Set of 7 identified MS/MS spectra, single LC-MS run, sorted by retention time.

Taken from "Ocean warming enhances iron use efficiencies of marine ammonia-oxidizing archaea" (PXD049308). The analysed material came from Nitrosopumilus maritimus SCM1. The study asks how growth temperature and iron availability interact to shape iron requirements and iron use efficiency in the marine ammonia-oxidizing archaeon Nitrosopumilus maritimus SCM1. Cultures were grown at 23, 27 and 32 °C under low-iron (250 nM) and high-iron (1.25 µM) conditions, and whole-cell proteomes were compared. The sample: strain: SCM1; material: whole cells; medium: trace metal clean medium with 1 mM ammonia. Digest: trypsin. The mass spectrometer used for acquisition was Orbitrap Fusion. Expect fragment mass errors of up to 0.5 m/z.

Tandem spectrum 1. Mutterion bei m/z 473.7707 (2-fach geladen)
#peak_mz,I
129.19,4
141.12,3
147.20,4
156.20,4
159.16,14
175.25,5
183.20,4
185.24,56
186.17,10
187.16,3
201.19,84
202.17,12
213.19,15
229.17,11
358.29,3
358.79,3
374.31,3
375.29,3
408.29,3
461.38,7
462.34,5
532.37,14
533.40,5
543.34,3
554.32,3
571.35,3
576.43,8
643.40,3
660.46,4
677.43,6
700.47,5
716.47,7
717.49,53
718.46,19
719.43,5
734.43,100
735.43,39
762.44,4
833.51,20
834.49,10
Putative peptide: IVGTNSSLR (prob. 0.99)
Modifications: none
Precursor error: +2.6 ppm
Bonds covered: 6 of 8
Species: Nitrosopumilus maritimus
Neutral mass: 945.527 Da
Identified fragments:
734.43 y7
185.24 a2
735.43 y7 iso1
833.51 y8
213.19 b2
834.49 y8 iso1
576.43 y5
716.47 y7-H2O
677.43 y6
175.25 y1
660.46 y6-NH3
358.29 y3-NH3
554.32 b6-H2O
375.29 y3

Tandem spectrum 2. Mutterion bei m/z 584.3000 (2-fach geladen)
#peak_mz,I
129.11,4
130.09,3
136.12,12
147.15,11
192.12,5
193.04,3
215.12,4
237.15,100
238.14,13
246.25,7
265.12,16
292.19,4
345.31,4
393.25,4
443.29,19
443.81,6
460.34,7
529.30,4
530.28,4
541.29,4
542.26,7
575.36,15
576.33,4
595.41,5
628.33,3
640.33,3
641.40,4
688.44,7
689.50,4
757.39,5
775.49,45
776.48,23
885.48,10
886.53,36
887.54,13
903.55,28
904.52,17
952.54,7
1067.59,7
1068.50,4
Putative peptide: TYQSIDDVVK (prob. 0.99)
Modifications: none
Precursor error: +3.0 ppm
Bonds covered: 7 of 9
Species: Nitrosopumilus maritimus
Neutral mass: 1166.585 Da
Identified fragments:
237.15 a2
775.49 y7
886.53 y8-NH3
903.55 y8
776.48 y7 iso1
443.29 y4-NH3 or y8-H2O++
904.52 y8 iso1
265.12 b2
887.54 y8-NH3 iso1
136.12 imm. Y
147.15 y1
885.48 y8-H2O
246.25 y2
688.44 y6
460.34 y4
757.39 y7-H2O
393.25 b3
345.31 y3
129.11 y1-H2O
689.50 y6 iso1

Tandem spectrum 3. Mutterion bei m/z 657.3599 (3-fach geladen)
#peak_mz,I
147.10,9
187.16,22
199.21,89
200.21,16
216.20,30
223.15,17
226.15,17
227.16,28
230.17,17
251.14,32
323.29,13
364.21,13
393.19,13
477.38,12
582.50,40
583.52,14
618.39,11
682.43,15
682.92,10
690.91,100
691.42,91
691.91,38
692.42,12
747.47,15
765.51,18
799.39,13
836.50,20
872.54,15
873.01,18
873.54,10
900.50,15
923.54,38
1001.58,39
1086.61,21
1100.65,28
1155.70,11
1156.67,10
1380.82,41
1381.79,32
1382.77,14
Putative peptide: LISYIPQNNSEEPPKIK (prob. 0.90)
Modifications: none
Precursor error: +3.0 ppm
Bonds covered: 6 of 16
Species: Nitrosopumilus maritimus
Neutral mass: 1969.058 Da
Identified fragments:
690.91 y12++
199.21 a2
1380.82 y12
582.50 y5
1381.79 y12 iso1
227.16 b2
747.47 y13++
872.54 y15++
583.52 y5 iso1
477.38 b4
1155.70 y10
1156.67 y10 iso1
147.10 y1

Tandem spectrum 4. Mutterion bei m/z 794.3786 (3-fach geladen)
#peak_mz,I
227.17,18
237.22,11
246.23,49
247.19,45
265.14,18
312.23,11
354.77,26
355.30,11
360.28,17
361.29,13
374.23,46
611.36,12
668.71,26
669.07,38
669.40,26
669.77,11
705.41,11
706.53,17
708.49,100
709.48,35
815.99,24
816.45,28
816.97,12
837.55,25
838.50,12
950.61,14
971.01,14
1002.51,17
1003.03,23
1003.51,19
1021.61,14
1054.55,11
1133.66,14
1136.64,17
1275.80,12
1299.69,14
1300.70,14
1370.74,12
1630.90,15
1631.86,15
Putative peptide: YTLPEM(+15.99)PYAYDALEPHIDAR (prob. 0.99)
Modifications: oxidation on M6
Precursor error: +4.0 ppm
Bonds covered: 12 of 19
Species: Nitrosopumilus maritimus
Neutral mass: 2380.114 Da
Identified fragments:
708.49 y6
246.23 y2
669.07 y17+++
709.48 y6 iso1
354.77 y6++
837.55 y7 or b14++
815.99 y14++
1003.51 y9-H2O
265.14 b2
1136.64 y10
360.28 b3-H2O
706.53 y18+++
1630.90 y14
1631.86 y14 iso1
1021.61 y9
1300.70 y11 iso1
1299.69 y11
950.61 y8
361.29 y3
1370.74 y12
611.36 y5
237.22 a2
1054.55 a9

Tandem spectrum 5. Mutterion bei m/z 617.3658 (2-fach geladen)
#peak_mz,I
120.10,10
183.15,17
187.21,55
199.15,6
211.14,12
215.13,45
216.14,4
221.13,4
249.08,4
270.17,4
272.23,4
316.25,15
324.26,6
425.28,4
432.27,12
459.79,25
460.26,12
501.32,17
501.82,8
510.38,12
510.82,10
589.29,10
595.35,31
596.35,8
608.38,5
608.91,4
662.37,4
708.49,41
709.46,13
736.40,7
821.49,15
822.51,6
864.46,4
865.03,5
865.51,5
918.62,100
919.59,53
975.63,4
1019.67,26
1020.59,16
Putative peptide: TLTPILYGLSR (prob. 0.99)
Modifications: none
Precursor error: +3.4 ppm
Bonds covered: 6 of 10
Species: Nitrosopumilus maritimus
Neutral mass: 1232.717 Da
Identified fragments:
918.62 y8
187.21 a2
919.59 y8 iso1
215.13 b2
708.49 y6
595.35 y5
1019.67 y9
459.79 y8++
501.32 y9-H2O++
1020.59 y9 iso1
316.25 b3
821.49 y7
709.46 y6 iso1
432.27 y4
510.38 y9++
596.35 y5 iso1
822.51 y7 iso1
608.38 parent-H2O++

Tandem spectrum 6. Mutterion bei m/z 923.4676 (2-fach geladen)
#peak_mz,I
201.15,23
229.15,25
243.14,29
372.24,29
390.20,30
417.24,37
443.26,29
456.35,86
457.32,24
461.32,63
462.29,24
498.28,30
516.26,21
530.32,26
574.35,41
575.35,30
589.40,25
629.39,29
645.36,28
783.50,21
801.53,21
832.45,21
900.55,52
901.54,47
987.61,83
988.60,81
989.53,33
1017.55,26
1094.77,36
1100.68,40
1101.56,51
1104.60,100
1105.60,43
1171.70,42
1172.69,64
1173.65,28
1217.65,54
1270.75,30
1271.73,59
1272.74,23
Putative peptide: EVASELISTDGTLLHFN (prob. 0.99)
Modifications: none
Precursor error: +2.7 ppm
Bonds covered: 8 of 16
Species: Nitrosopumilus maritimus
Neutral mass: 1844.921 Da
Identified fragments:
1104.60 y10
1217.65 y11
1105.60 y10 iso1
417.24 y3
498.28 b5-H2O
629.39 b6
530.32 y4
1017.55 y9
229.15 b2
201.15 a2
801.53 y7
516.26 b5
783.50 y7-H2O

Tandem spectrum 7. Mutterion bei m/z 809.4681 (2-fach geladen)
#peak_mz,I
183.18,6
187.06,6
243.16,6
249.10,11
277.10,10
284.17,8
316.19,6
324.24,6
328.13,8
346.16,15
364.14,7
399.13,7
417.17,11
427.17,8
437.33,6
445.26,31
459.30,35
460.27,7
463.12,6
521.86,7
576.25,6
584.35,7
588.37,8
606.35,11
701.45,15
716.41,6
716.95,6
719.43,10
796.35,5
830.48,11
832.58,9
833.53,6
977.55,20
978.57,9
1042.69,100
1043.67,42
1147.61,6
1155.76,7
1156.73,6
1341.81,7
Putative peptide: EFSVIPIILFPSQK (prob. 0.99)
Modifications: none
Precursor error: +2.4 ppm
Bonds covered: 8 of 13
Species: Nitrosopumilus maritimus
Neutral mass: 1616.922 Da
Identified fragments:
1042.69 y9
1043.67 y9 iso1
459.30 y4
445.26 b4-H2O
346.16 b3-H2O
701.45 y6-H2O
606.35 y5
417.17 y7++
249.10 a2
277.10 b2
719.43 y6
832.58 y7
588.37 y5-H2O
1341.81 y12
364.14 b3
460.27 y4 iso1
1155.76 y10
521.86 y9++
576.25 b5
1156.73 y10 iso1
463.12 b4